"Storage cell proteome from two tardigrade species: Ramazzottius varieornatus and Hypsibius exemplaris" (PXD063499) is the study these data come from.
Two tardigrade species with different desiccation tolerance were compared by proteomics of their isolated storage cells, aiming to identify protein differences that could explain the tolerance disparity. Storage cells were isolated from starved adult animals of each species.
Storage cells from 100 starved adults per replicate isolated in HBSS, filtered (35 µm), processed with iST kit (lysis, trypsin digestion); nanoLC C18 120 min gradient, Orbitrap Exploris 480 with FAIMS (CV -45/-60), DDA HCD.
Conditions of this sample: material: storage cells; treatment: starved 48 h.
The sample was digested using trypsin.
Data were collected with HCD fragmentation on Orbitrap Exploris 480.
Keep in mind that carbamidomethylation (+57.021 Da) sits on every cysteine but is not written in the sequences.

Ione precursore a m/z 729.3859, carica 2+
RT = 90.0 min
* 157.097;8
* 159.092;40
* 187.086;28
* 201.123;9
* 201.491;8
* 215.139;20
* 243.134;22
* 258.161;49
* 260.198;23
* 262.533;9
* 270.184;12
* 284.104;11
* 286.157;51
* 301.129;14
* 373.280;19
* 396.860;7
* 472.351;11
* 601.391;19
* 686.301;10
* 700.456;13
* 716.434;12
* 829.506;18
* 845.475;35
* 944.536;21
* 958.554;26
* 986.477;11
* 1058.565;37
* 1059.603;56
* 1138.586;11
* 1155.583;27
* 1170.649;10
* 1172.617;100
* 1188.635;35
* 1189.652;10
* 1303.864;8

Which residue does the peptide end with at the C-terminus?
K, that is, lysine.

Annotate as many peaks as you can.
260.198 = y2 | 373.280 = y3 | 472.351 = y4 | 601.391 = y5 | 700.456 = y6 | 829.506 = y7 | 944.536 = y8 | 1058.565 = y9 | 1172.617 = y10 | 286.157 = b2 | 1155.583 = y10-NH3 | 258.161 = a2 | 301.129 = internal-WN | 159.092 = W immonium

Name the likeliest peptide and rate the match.
VWNNDEVEVLIK
Match probability: 99%
Other possibilities: none found

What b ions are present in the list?
b2.